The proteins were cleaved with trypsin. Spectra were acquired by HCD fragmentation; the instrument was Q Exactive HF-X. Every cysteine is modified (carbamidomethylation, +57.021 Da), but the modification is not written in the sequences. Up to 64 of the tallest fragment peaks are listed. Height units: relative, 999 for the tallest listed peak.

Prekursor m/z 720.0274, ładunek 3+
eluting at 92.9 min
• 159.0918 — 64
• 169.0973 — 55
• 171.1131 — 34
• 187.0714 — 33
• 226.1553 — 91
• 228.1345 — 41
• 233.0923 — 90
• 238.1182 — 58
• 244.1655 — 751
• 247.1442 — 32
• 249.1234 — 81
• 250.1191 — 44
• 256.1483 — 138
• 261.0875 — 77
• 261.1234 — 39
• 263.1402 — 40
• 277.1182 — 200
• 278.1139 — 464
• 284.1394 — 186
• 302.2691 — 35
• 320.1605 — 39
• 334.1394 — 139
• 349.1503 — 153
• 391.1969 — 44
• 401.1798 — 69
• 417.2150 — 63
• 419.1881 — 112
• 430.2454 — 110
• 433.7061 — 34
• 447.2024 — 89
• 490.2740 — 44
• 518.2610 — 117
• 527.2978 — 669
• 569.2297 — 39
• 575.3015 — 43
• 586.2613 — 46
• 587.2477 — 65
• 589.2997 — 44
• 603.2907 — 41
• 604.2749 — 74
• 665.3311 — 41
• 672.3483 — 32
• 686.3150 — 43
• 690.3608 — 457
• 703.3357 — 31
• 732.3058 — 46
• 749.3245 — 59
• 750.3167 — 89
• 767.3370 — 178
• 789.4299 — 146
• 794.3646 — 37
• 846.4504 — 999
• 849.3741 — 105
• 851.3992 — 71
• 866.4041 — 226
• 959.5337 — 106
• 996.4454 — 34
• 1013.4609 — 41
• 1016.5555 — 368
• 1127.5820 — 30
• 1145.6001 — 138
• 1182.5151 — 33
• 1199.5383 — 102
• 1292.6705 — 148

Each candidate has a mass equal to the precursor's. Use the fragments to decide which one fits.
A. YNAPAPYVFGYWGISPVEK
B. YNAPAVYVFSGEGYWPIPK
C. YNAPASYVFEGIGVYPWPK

C
Per candidate, the matched b and y ions number 2 for A, 4 for B and 16 for C.

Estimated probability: 0.99
Assignments: imm(W) = 159.09, int AP = 169.10, int GI = 171.11, int EG = 187.07, y2-H2O = 226.16, int GIG = 228.13, y2 = 244.17, int VF = 247.14, int FE-CO = 249.12, a2 = 250.12, b2-NH3 = 261.09, int YP = 261.12, int YV = 263.14, int FE = 277.12, b2 = 278.11, int PW = 284.14, int GVY = 320.16, int FEG = 334.14, b3 = 349.15, int GVYP = 417.22, y3 = 430.25, int YPW = 447.20, int PASYV = 518.26, y4 = 527.30, b6-H2O = 586.26, b6-NH3 = 587.25, b6 = 604.27, int PASYVF = 665.33, y5 = 690.36, b7-H2O = 749.32, b7-NH3 = 750.32, b7 = 767.34, y6 = 789.43, y7 = 846.45, b8-NH3 = 849.37, b8 = 866.40, y8 = 959.53, b9-NH3 = 996.45, y9 = 1016.56, y10-H2O = 1127.58, y10 = 1145.60, b11-NH3 = 1182.52, b11 = 1199.54, y11 = 1292.67